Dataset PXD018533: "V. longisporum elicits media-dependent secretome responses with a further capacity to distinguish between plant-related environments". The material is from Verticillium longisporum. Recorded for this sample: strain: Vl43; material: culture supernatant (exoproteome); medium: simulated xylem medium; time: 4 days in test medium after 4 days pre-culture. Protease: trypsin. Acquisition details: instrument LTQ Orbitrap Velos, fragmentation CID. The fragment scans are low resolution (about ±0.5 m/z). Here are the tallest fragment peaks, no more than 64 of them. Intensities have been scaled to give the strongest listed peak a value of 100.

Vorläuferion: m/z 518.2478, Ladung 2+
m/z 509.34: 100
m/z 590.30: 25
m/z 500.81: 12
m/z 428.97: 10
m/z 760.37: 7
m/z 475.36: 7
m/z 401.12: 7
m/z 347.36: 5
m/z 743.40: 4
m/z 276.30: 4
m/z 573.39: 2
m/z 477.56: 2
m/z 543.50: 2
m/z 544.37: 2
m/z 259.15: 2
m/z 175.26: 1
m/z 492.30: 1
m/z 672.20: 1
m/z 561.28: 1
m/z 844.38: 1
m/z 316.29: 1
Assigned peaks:
m/z 175.26: y1
m/z 347.36: y3
m/z 475.36: y4
m/z 590.30: y5
m/z 561.28: b5
m/z 573.39: y5-17
m/z 543.50: b5-18
m/z 509.34: precursor-18(2+)
What it could be:
1. QM(ox)GIDQATR - 99%
Mods: oxidation on M2 | Molecular formula: C40H70N14O16S | Monoisotopic mass: 1034.4815 Da | Mass error: -0.4 ppm | Intensity explained: 72% | Bond coverage: 4 of 8 | Measured neutral mass: 1034.481 Da